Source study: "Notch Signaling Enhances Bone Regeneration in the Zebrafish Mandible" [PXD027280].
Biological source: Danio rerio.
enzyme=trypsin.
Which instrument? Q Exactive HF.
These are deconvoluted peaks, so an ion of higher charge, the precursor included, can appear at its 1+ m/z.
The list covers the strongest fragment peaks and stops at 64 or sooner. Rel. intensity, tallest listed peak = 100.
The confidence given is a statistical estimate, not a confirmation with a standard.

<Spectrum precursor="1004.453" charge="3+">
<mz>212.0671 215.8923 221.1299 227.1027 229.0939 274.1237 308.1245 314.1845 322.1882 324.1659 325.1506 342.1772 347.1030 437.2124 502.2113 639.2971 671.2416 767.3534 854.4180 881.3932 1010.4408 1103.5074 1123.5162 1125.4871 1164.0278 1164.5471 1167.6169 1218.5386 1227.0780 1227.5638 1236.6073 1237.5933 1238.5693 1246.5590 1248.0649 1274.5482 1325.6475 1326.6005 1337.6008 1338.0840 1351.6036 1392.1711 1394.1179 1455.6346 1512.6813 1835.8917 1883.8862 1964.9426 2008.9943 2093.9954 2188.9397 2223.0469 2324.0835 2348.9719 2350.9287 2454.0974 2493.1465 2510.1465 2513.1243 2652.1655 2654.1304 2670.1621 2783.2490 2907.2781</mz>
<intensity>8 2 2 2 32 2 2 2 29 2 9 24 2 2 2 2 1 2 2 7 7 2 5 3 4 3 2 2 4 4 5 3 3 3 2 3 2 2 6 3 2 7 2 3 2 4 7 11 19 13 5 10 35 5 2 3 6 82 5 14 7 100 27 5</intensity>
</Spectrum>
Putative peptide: NNLC(cam)GETEEEQTRVDILENQAMDFR
Confidence: 0.99
Next best: none in contention
Modifications: carbamidomethylation on C4
Chemical formula: C122H195N37O48S2
Calculated monoisotopic mass: 3010.3397 Da
Cleavages seen: 18 of 24
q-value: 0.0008
Organism: Danio rerio
Precursor neutral mass: 3010.337 Da
Order taken from the database: T12-D15, A21-M22, F24-R25
Fragment assignments: b2-NH3 (212.0671), b2 (229.0939), internal LC(cam) (274.1237), a3 (314.1845), y2 (322.1882), b3-H2O (324.1659), b3-NH3 (325.1506), b3 (342.1772), internal C(cam)GE (347.1030), y3 (437.2124), b4 (502.2113), y5 (639.2971), b6-NH3 (671.2416), y6 (767.3534), y14++ (854.4180), y7 (881.3932), y8 (1010.4408), y18-NH3++ (1103.5074), y9 (1123.5162), y20-NH3++ (1218.5386), y20++ (1227.0780), y10 (1236.6073), y21-H2O++ (1246.5590), y22-H2O++ (1326.6005), y15 (1835.8917), y16 (1964.9426), y17 (2093.9954), y18 (2223.0469), y19 (2324.0835), y21-NH3 (2493.1465), y21 (2510.1465), y22-H2O (2652.1655), y22 (2670.1621), y23 (2783.2490)